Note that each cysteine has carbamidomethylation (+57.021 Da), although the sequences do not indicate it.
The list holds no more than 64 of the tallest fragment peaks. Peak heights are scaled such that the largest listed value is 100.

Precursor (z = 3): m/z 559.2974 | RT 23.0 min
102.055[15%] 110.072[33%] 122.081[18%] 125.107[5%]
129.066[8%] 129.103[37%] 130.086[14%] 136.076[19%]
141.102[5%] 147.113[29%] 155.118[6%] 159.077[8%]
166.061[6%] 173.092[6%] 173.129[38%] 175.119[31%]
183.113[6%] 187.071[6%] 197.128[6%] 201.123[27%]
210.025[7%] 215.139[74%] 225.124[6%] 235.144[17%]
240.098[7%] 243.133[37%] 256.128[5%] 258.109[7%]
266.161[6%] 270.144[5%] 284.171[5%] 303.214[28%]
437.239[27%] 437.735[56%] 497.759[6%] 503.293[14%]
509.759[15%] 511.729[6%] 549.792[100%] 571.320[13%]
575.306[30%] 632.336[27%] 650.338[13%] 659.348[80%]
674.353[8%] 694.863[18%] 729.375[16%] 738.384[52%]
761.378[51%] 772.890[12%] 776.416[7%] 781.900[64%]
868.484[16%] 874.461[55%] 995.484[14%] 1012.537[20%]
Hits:
* LSSAPAHGSPSLSSLHK - 99%
PTMs: none; Chemical formula: C72H118N22O24; Share of listed intensity explained: 43%; Bonds covered: 10 of 16; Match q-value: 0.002; Species: Toxoplasma gondii; Measured neutral mass: 1674.870 Da; Stretches of unproven order: P5-A6, G8-S9, P10-L12, S13-L15
Peak annotations:
mz,ion
147.113,y1
284.171,y2
571.320,y5
868.484,y8
1012.537,y10
575.306,y11++
659.348,y13++
694.863,y14++
738.384,y15++
781.900,y16++
201.123,b2
129.103,y1-H2O
130.086,y1-NH3
266.161,y2-H2O
650.338,y13-H2O++
729.375,y15-H2O++
772.890,y16-H2O++
183.113,b2-H2O
270.144,b3-H2O
173.129,a2
256.128,internal-SAP
110.072,Imm-H

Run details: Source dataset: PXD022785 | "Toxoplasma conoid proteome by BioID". The sample was obtained from Toxoplasma gondii RH. The sample: strain: RH Δku80 TATi; material: tachyzoites; treatment: biotin; dose: 150 µM; time: 24 h; medium: ED1 medium in human foreskin fibroblasts; extract: streptavidin pulldown. Digestion enzyme: trypsin. Tandem mass spectra were obtained on Q Exactive.